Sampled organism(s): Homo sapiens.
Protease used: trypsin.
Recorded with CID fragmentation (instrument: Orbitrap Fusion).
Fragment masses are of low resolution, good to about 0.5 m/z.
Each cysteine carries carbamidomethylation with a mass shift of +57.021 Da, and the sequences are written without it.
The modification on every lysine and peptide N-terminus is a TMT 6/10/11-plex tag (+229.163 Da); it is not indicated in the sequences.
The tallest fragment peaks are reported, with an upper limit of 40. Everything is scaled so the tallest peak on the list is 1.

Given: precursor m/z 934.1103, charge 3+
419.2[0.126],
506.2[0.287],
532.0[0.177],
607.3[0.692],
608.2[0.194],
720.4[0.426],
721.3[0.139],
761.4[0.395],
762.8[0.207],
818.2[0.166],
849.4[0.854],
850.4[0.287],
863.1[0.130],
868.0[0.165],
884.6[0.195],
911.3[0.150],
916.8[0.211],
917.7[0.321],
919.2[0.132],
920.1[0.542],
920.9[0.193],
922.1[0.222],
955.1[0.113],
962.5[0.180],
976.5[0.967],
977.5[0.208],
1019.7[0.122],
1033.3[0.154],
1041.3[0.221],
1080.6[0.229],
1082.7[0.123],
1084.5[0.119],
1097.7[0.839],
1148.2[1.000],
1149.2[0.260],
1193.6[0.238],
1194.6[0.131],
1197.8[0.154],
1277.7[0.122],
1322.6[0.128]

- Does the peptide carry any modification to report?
  No, none to report.

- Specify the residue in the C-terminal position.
  R = arginine.

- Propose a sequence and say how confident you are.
  ACNSVFTALENSEDAIEITSEDR (almost certain)

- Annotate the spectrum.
  419.2 = y3+; 506.2 = y4+; 607.3 = y5+; 720.4 = y6+; 849.4 = y7+; 962.5 = y8+; 1277.7 = y11+; 761.4 = b5+; 1080.6 = b8+; 1193.6 = b9+; 1322.6 = b10+; 762.8 = b12++; 884.6 = b14++; 920.1 = b15++; 976.5 = b16++; 1041.3 = b17++; 1097.7 = b18++; 1148.2 = b19++; 608.2 = y5+ 13C; 721.3 = y6+ 13C; 850.4 = y7+ 13C; 1194.6 = b9+ 13C

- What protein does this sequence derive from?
  High affinity cAMP-specific and IBMX-insensitive 3',5'-cyclic phosphodiesterase 8A (PDE8A, O60658), residues 213 to 235.

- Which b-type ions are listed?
  b5, b8, b9, b10, b12, b14, b15, b16, b17, b18 and b19.

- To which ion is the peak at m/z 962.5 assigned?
  At m/z 962.5 the ion is y8+, which denotes the last 8 residues (IEITSEDR), charge 1+.